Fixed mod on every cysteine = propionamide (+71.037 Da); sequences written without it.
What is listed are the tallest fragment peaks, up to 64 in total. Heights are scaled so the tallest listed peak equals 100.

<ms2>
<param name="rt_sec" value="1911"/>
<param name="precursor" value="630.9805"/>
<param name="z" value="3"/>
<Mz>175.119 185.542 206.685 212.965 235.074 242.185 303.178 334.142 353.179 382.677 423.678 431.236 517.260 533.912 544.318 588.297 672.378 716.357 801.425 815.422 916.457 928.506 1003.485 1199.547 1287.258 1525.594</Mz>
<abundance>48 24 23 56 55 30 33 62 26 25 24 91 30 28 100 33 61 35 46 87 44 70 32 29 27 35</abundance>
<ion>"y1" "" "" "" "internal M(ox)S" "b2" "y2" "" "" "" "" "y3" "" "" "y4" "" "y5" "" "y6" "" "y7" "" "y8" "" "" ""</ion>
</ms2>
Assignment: LKEELQM(ox)SDEQLQQR (secure)
Error: +2.3 ppm
Bonds covered: 9 of 14
Source protein: von Willebrand factor A domain-containing protein 8 (VWA8, F1MIM5)
Protein positions: 521-535
Species: Bos taurus
Residues the ladder does not order: L1-K2, E3-M7

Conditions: The specimen is from Bos taurus. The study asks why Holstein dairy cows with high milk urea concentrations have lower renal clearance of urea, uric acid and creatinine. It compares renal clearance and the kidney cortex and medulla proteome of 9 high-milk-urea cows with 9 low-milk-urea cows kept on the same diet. Sample conditions: strain: German Holstein; material: kidney cortex and medulla; medium: total mixed ration, 15% crude protein. For digestion, trypsin was used. MS instrument: Q Exactive HF.